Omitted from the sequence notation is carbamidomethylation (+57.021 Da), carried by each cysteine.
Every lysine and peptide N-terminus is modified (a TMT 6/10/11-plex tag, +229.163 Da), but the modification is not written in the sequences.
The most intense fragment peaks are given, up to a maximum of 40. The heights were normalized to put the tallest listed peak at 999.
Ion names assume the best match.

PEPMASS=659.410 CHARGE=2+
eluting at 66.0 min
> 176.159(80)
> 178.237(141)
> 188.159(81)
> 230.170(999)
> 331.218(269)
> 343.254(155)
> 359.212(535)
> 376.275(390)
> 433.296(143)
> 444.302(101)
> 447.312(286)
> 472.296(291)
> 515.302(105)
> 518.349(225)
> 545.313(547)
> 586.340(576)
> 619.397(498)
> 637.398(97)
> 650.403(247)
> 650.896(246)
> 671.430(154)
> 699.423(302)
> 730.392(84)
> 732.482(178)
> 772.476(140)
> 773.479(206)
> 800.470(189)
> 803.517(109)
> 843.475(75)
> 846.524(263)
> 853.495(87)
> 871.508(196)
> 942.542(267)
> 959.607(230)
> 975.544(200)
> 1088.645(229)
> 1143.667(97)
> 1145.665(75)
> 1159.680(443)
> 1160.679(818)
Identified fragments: intact tag (230.170); a_1 (331.218); b_1 (359.212); y_1 (376.275); a_2 (444.302); y_2 (447.312); b_2 (472.296); y_3 (518.349); b_3 (586.340); y_4 (619.397); precursor-H2O 2+ (650.403); precursor-NH3 2+ (650.896); a_4 (671.430); b_4 (699.423); y_5 (732.482); a_5 (772.476); b_5 (800.470); y_6 (846.524); b_6-H2O (853.495); b_6 (871.508); b_7 (942.542); y_7 (959.607)
Match: ELNITAAK
Confidence: near certain
Could also be: none found
Modified residues: only the fixed ones; Formula: C53[13C]8H106N12[15N]2O17; Calculated mass: 1316.8069 Da; Intensity explained: 64%; Bonds covered: 7 of 7; Taxon: Felis catus; Residues the ladder does not order: none

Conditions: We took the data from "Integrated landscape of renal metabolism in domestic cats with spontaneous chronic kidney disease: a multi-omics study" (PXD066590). The sample is from Felis catus. Recorded for this sample: material: kidney cortex. The proteins underwent trypsin digestion. The mass spectrometer was Orbitrap Fusion Lumos.